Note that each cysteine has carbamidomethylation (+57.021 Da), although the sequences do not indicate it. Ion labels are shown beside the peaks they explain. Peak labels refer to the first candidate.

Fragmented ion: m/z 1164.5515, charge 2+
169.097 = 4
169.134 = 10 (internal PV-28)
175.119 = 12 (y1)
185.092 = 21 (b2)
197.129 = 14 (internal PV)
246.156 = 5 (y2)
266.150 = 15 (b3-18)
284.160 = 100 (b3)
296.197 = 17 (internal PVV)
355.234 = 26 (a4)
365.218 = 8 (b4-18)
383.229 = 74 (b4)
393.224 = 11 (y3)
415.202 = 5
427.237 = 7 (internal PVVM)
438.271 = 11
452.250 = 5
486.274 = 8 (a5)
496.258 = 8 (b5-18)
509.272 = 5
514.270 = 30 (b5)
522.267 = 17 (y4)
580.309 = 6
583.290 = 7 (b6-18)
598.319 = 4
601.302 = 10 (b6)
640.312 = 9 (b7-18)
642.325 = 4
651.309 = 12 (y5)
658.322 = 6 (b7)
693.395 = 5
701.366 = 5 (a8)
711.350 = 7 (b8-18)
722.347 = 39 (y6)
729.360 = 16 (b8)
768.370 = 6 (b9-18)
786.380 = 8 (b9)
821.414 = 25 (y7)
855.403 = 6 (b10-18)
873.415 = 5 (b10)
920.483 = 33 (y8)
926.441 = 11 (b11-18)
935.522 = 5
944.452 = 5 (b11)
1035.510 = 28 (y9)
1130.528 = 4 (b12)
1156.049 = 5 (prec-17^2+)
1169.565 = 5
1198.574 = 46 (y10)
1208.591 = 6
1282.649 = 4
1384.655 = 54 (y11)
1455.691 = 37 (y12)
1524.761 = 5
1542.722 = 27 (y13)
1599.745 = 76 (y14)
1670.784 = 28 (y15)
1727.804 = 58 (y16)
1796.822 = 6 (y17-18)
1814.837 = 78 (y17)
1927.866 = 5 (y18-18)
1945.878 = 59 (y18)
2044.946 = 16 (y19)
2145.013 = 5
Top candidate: SPVVMSGAGSAWYDVVAEEFAR, 99%
Precursor mass error: -0.3 ppm
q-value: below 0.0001
Order not shown by the fragments: S1-P2

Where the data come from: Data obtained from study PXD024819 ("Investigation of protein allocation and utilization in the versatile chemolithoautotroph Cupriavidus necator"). Biological source: Cupriavidus necator H16. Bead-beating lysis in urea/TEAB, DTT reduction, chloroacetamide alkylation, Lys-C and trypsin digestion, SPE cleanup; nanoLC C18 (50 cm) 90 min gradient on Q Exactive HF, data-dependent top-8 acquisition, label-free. The sample: strain: H16 (DSM 428); genome: GCA_000009285.2; material: whole cells; setting: chemostat steady state; medium: minimal medium, ammonium limitation (fructose carbon source); dilution rate: 0.20 per hour. Enzymatic digestion was performed using trypsin. Instrument = Q Exactive HF; fragmentation = HCD.